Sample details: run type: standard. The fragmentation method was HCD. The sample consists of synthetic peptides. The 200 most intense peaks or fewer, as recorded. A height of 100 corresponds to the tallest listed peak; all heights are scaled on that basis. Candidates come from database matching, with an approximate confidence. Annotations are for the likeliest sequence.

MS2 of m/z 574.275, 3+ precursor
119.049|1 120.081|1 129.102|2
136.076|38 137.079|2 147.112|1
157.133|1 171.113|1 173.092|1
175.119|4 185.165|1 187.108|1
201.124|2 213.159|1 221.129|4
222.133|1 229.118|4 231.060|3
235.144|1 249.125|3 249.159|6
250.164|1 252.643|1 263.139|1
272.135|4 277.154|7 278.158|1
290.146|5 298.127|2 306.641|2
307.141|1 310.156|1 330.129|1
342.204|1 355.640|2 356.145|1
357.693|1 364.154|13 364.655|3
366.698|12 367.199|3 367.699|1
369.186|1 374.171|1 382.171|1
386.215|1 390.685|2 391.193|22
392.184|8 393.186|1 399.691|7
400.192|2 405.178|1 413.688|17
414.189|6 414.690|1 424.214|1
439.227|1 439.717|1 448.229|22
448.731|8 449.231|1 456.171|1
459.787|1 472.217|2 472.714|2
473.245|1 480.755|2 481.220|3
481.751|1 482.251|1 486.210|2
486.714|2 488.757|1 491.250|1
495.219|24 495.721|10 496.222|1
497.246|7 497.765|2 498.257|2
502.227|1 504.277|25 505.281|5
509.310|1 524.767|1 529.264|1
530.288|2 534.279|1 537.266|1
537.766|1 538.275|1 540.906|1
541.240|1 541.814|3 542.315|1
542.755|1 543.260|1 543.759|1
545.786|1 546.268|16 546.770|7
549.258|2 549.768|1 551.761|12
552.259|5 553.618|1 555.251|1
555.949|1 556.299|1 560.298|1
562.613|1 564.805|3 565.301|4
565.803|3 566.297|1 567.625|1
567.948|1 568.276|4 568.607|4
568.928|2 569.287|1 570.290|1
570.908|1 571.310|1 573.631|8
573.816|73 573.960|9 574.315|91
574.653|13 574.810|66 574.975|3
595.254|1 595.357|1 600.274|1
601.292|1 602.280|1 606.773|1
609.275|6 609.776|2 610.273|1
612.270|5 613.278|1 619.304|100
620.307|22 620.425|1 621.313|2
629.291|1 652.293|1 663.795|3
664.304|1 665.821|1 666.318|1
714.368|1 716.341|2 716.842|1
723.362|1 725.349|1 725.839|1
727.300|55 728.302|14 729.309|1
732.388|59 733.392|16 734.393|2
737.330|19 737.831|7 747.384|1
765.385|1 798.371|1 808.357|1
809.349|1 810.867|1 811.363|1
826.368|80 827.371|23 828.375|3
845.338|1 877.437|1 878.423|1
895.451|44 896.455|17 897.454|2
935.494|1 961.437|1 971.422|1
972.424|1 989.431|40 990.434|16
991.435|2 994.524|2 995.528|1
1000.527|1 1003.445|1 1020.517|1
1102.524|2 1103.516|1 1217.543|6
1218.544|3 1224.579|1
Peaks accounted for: {"175.119": "y1", "290.146": "y2", "391.193": "y3", "504.277": "y4", "252.643": "y4++", "619.304": "y5", "310.156": "y5++", "732.388": "y6", "366.698": "y6++", "895.451": "y7", "448.229": "y7++", "994.524": "y8", "497.765": "y8++", "1224.579": "y10", "725.349": "y12++", "272.135": "b2", "369.186": "b3", "497.246": "b4", "249.125": "b4++", "612.270": "b5", "306.641": "b5++", "727.300": "b6", "364.154": "b6++", "826.368": "b7", "413.688": "b7++", "989.431": "b8", "495.219": "b8++", "1102.524": "b9", "551.761": "b9++", "1217.543": "b10", "609.275": "b10++", "665.821": "b11++", "716.341": "b12++", "601.292": "y5-H2O", "602.280": "y5-NH3", "357.693": "y6-H2O++", "877.437": "y7-H2O", "878.423": "y7-NH3", "439.227": "y7-H2O++", "439.717": "y7-NH3++", "488.757": "y8-H2O++", "546.268": "y9-H2O++", "298.127": "b5-NH3++", "355.640": "b6-NH3++", "808.357": "b7-H2O", "809.349": "b7-NH3", "405.178": "b7-NH3++", "971.422": "b8-H2O", "486.210": "b8-H2O++", "542.755": "b9-H2O++", "600.274": "b10-H2O++", "798.371": "a7", "961.437": "a8", "568.276": "precursor-H2O+++", "201.124": "internal LD-CO", "229.118": "internal LD", "231.060": "internal DD", "235.144": "internal VY-CO", "249.159": "internal YL-CO", "263.139": "internal VY", "277.154": "internal YL", "330.129": "internal DDV", "342.204": "internal LDI", "392.184": "internal YLD", "456.171": "internal DPQD", "491.250": "internal DVYL", "136.076": "immonium Y", "137.079": "immonium Y 13C", "250.164": "internal YL-CO 13C", "278.158": "internal YL 13C", "307.141": "b5++ 13C", "356.145": "b6-NH3++ 13C", "364.655": "b6++ 13C", "367.199": "y6++ 13C", "367.699": "y6++ 13C2", "393.186": "internal YLD 13C", "414.189": "b7++ 13C", "414.690": "b7++ 13C2", "448.731": "y7++ 13C", "449.231": "y7++ 13C2", "486.714": "b8-H2O++ 13C", "495.721": "b8++ 13C", "496.222": "b8++ 13C2", "505.281": "y4 13C", "543.260": "b9-H2O++ 13C", "543.759": "b9-H2O++ 13C2", "546.770": "y9-H2O++ 13C", "552.259": "b9++ 13C", "568.607": "precursor-H2O+++ 13C", "609.776": "b10++ 13C", "610.273": "b10++ 13C2", "613.278": "b5 13C", "620.307": "y5 13C", "621.313": "y5 13C2", "666.318": "b11++ 13C", "716.842": "b12++ 13C", "728.302": "b6 13C", "729.309": "b6 13C2", "733.392": "y6 13C", "734.393": "y6 13C2", "827.371": "b7 13C", "828.375": "b7 13C2", "896.455": "y7 13C", "897.454": "y7 13C2", "972.424": "b8-H2O 13C", "990.434": "b8 13C", "991.435": "b8 13C2", "995.528": "y8 13C", "1218.544": "b10 13C"}
Proposed sequence: RDPQDDVYLDITDR 99%
Molecular formula: C72H113N21O28
Theoretical neutral mass: 1719.8064 Da
Order taken from the database: R1-D2